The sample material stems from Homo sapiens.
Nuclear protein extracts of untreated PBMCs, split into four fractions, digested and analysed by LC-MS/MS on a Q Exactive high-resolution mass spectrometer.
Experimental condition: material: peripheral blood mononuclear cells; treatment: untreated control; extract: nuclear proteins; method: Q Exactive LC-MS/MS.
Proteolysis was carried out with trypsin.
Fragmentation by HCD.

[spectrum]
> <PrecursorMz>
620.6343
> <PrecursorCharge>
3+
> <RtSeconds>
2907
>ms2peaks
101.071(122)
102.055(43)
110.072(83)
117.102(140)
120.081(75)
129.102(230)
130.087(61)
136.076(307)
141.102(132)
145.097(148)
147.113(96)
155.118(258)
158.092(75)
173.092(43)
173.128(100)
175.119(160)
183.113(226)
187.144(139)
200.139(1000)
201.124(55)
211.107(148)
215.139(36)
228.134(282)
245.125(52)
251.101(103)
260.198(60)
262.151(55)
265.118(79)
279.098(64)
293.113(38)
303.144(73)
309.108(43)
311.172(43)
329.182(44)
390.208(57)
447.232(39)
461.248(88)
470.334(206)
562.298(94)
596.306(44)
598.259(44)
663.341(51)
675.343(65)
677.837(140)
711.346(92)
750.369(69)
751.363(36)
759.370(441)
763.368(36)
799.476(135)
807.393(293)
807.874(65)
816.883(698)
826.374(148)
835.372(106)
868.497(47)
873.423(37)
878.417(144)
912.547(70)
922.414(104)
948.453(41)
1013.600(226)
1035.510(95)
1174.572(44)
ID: NIDYYRLDGSTTAQSR
Est. probability: 99%
Elemental formula: C78H122N24O29
Monoisotopic mass: 1858.8810 Da
Matched intensity: 59%
Cleavages seen: 15 of 15
Protein: Transcriptional regulator ATRX (ATRX, P46100)
Measured neutral mass: 1858.881 Da
Order not shown by the fragments: none
Assignments: 175.119 = y1, 262.151 = y2, 390.208 = y3, 461.248 = y4, 562.298 = y5, 663.341 = y6, 750.369 = y7, 807.393 = y8, 922.414 = y9, 1035.510 = y10, 596.306 = y11++, 677.837 = y12++, 759.370 = y13++, 816.883 = y14++, 873.423 = y15++, 228.134 = b2, 158.092 = y1-NH3, 245.125 = y2-NH3, 1174.572 = y11-NH3, 807.874 = y14-H2O++, 211.107 = b2-NH3, 200.139 = a2, 145.097 = internal-TA-CO, 173.092 = internal-TA, 251.101 = internal-DY-CO, 279.098 = internal-DY, 598.259 = internal-DYYR, 101.071 = imm. Q, 136.076 = imm. Y